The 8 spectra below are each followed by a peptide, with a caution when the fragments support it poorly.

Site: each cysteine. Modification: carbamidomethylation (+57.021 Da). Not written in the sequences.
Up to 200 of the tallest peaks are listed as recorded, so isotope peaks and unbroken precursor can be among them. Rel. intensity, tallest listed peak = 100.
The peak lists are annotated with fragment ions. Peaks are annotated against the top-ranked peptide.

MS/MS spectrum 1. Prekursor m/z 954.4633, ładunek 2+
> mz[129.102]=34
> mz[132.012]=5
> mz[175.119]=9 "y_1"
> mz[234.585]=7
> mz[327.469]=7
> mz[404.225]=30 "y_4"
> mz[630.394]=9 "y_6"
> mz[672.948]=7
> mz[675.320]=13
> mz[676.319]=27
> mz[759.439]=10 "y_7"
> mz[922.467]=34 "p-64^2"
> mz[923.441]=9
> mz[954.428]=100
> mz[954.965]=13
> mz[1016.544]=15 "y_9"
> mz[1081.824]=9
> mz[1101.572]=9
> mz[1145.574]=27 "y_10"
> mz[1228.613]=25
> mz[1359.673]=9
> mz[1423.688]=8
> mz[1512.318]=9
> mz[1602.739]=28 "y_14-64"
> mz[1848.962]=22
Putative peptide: LKDQM(ox)MEQEELIAGTR [45%]; or LKDQMM(ox)EQEELIAGTR [40%]
These differ only in where the modification sits.
Protein's organism: Trichoplusia ni

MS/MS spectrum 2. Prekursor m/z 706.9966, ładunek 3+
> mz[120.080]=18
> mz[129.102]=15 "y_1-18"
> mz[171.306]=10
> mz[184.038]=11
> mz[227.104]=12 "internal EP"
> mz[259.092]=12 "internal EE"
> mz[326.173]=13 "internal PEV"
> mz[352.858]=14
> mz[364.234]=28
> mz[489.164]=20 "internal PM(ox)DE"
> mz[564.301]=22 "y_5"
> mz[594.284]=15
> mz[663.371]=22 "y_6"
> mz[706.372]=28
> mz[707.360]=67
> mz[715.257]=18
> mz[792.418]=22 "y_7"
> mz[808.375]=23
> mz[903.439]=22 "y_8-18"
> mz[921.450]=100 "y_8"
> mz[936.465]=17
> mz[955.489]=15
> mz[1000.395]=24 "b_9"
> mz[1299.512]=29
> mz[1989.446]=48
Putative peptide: ADVPM(ox)DEPEVVEEVTSTQK [90%]
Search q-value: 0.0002
Protein's organism: Trichoplusia ni
Residues the ladder does not order: A1-E9, T15-K19

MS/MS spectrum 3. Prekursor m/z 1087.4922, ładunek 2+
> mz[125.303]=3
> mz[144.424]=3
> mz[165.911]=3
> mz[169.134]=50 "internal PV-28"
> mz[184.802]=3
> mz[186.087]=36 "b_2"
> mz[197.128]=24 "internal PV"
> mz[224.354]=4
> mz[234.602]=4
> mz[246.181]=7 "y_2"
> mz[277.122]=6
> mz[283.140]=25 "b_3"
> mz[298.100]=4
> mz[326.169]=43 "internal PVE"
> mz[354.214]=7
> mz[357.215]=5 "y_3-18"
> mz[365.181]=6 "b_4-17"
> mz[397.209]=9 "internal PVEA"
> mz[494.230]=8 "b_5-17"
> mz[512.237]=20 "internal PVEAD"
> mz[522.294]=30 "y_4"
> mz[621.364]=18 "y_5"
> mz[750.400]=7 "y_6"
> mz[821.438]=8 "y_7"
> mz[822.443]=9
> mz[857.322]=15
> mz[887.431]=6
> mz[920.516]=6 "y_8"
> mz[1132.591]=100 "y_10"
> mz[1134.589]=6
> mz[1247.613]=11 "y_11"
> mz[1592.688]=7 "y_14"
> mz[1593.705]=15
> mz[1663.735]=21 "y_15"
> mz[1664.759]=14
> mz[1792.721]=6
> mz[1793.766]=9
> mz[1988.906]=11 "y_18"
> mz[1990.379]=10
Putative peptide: ANPVEADDDDPDVAEVFEVK [99%]
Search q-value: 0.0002
Protein's organism: Trichoplusia ni
Residues the ladder does not order: A1-N2, V4-E5, P11-D12, F17-E18, V19-K20

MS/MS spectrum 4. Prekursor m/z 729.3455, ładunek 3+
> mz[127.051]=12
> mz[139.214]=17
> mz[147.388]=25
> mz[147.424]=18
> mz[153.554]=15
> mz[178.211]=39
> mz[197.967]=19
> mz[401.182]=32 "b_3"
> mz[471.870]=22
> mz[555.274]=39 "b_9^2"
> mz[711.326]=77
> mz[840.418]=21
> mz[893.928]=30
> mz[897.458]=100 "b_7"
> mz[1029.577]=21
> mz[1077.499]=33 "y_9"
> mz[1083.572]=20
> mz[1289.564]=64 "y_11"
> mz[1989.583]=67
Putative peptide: REDKPRDPDGDEWQSVTR [60%]; or something unlisted [40%]

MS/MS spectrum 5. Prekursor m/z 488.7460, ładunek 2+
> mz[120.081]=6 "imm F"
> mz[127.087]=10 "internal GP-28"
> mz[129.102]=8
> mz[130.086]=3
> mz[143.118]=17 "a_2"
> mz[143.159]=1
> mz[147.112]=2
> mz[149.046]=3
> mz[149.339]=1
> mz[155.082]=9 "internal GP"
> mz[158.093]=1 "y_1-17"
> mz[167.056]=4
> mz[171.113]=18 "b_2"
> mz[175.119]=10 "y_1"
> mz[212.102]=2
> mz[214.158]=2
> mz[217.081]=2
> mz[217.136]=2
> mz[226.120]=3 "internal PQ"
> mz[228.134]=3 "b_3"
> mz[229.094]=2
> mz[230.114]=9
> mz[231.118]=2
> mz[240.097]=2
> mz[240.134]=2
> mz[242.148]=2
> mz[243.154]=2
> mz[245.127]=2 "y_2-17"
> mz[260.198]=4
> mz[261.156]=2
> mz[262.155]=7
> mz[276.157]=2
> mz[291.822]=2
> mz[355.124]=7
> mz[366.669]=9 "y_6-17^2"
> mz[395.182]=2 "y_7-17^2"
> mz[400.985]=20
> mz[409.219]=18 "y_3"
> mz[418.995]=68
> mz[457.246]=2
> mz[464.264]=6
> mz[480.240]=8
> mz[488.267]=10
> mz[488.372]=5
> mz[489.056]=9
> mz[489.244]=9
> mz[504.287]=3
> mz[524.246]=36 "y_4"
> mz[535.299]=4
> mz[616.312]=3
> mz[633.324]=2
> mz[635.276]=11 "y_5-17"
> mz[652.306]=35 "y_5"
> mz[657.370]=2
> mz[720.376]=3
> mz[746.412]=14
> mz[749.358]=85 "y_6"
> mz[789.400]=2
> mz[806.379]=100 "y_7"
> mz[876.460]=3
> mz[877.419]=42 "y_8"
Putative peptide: VAGPQDFSR [99%]
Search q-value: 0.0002
Residues the ladder does not order: F7-S8

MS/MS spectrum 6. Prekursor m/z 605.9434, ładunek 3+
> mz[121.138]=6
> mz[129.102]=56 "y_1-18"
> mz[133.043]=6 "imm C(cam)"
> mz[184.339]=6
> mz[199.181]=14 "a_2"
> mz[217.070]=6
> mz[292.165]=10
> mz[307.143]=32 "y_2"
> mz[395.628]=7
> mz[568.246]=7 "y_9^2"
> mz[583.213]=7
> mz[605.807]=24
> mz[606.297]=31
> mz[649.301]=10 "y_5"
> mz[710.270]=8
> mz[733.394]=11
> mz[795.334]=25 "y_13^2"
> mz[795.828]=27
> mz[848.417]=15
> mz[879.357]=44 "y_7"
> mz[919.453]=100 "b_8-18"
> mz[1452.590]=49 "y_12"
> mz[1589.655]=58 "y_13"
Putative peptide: ILHSDDQKDDNDLCK [90%]
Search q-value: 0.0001
Protein's organism: Trichoplusia ni
Residues the ladder does not order: S4-D6, Q7-K8, N11-L13, C14-K15

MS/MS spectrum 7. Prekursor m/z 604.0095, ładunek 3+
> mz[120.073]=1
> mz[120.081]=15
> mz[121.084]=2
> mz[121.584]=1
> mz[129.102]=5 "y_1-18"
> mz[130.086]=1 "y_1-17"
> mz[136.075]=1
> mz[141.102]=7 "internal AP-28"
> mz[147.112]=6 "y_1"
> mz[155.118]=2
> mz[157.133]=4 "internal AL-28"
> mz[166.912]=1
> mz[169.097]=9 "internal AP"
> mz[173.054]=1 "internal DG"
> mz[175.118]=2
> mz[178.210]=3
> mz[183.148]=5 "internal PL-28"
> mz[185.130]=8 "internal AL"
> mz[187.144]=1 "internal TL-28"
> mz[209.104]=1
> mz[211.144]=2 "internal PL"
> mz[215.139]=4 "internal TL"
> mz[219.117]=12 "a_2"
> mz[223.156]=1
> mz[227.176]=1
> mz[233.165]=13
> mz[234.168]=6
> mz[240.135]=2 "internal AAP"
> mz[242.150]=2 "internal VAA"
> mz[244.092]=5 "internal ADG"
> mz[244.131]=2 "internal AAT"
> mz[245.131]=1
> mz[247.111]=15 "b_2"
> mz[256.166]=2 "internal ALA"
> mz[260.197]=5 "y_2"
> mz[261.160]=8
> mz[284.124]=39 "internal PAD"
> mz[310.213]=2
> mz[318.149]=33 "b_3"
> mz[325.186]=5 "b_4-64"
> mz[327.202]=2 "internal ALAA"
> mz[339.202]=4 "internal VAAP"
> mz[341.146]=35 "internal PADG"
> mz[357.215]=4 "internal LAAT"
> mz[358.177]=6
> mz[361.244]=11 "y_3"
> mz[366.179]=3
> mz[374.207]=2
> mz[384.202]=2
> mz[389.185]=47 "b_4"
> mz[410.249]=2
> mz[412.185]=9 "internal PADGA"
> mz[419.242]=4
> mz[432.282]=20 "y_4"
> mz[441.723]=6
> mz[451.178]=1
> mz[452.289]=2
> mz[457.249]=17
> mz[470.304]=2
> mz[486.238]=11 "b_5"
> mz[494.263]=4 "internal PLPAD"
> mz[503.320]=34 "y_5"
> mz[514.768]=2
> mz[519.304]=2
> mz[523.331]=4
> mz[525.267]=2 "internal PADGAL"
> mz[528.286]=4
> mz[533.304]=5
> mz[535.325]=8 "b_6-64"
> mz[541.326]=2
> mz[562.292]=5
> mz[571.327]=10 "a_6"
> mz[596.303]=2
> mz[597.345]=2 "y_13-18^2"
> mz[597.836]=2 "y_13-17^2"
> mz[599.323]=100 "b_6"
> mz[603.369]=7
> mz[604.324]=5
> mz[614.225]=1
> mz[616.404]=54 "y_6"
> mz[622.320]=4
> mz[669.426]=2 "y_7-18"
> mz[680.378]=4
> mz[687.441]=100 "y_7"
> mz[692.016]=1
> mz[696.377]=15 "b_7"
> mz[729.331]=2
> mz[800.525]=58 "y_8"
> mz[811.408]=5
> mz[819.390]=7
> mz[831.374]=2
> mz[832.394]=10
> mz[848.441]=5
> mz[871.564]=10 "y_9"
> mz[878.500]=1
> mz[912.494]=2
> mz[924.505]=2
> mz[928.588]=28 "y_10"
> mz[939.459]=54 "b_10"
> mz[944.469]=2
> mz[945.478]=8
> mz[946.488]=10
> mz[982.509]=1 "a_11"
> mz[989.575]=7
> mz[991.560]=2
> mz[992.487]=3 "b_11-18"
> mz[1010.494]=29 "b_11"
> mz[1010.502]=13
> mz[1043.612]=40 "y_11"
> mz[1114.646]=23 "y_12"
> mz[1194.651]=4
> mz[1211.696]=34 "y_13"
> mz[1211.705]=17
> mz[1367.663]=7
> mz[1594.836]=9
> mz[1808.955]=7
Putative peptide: M(ox)VAAPLPADGALALAATLK [99%]
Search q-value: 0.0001
Protein's organism: Trichoplusia ni
Residues the ladder does not order: M1-V2

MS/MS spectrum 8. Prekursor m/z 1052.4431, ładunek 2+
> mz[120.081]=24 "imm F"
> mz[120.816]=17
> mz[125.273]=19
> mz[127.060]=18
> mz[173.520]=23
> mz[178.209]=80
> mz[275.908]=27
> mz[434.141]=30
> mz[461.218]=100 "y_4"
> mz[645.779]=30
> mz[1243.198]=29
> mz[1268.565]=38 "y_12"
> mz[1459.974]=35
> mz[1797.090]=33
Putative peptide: FQDEGCVTGSCLTTSPCGK [60%]; or something unlisted [40%]

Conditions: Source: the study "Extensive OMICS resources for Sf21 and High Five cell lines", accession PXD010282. Species in the dataset: Spodoptera frugiperda and Trichoplusia ni. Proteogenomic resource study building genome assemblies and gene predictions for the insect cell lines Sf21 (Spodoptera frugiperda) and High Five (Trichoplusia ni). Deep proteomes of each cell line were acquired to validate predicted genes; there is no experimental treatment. enzyme=trypsin. Multiply charged fragments may be listed at their singly charged m/z, since the data were charge-deconvoluted.